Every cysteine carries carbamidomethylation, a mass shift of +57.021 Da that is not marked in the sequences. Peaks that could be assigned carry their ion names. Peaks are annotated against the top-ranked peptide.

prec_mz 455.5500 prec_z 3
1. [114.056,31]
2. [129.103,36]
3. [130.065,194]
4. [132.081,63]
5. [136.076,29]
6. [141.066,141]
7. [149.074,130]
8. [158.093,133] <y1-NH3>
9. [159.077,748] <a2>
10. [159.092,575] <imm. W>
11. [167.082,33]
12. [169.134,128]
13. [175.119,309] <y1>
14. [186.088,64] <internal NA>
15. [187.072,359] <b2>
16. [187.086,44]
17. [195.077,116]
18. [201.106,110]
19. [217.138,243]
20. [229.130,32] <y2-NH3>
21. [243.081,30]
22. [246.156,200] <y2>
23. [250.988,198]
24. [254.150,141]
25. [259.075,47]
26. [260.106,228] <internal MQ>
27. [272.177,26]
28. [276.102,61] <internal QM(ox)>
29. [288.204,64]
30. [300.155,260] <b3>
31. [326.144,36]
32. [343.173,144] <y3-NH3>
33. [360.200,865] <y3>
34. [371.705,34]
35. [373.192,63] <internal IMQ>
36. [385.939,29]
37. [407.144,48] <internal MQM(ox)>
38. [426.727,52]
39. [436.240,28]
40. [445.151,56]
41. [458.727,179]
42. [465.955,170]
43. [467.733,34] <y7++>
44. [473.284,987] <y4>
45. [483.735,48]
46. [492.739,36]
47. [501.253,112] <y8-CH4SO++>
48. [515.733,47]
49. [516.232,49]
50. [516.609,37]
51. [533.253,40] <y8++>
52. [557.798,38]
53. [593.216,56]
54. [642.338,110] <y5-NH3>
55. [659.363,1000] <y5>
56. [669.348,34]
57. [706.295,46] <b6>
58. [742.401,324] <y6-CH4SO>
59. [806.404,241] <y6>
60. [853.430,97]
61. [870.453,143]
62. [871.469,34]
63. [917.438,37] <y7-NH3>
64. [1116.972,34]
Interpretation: DAIMQM(ox)WLNAR
Chance of being right: 0.90
Modifications: oxidation on M6; Monoisotopic mass: 1363.6377 Da; Precursor error: -7.0 ppm; Share of listed intensity explained: 70%; Bonds covered: 9 of 10; From protein: Plasmalemma vesicle-associated protein (PLVAP, Q9BX97); Residues: 96-106; Organism: Homo sapiens; Observed mass: 1363.628 Da; Order taken from the database: D1-A2

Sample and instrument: Taxonomy: Homo sapiens. Cleaved with trypsin. Fragmentation mode: HCD.